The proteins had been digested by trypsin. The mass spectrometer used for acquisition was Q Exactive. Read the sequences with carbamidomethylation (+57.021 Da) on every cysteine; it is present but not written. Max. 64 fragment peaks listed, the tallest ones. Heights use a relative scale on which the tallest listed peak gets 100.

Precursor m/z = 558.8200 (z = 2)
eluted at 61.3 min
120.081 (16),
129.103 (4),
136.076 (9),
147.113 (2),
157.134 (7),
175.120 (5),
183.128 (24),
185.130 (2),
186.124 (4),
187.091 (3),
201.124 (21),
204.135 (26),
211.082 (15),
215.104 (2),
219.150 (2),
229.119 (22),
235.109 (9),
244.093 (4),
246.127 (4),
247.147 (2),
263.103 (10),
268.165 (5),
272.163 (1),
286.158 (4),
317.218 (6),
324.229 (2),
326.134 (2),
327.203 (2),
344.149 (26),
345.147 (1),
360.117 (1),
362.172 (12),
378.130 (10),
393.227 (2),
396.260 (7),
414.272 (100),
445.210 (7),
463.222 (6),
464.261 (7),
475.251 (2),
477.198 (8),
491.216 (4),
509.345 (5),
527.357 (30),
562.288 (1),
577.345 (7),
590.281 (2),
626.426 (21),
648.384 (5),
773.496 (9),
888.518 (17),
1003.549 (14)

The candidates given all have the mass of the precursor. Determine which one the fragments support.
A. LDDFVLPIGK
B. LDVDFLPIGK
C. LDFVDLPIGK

Choose A, LDDFVLPIGK. Matched b and y ion counts: 13 for A, 9 for B and 10 for C.

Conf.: 99%
Labelled peaks: 120.08 [immonium F]; 129.10 [y1-H2O]; 147.11 [y1]; 186.12 [y2-H2O]; 201.12 [a2]; 204.14 [y2]; 219.15 [internal FV-CO]; 229.12 [b2]; 235.11 [internal DF-CO]; 247.15 [internal FV]; 263.10 [internal DF]; 268.17 [internal PIG]; 317.22 [y3]; 324.23 [internal LPI]; 326.13 [b3-H2O]; 344.15 [b3]; 362.17 [internal DFV]; 378.13 [internal DDF]; 396.26 [y4-H2O]; 414.27 [y4]; 463.22 [a4]; 477.20 [internal DDFV]; 491.22 [b4]; 527.36 [y5]; 562.29 [a5]; 590.28 [b5]; 626.43 [y6]; 773.50 [y7]; 888.52 [y8]; 1003.55 [y9]
Looks chimeric with: VDAFGEDQYAIAFAR, charge 3, m/z 558.27; its peaks: 175.12 [y1]; 215.10 [b2]; 393.23 [y3]; 464.26 [y4]; 577.35 [y5]; 648.38 [y6]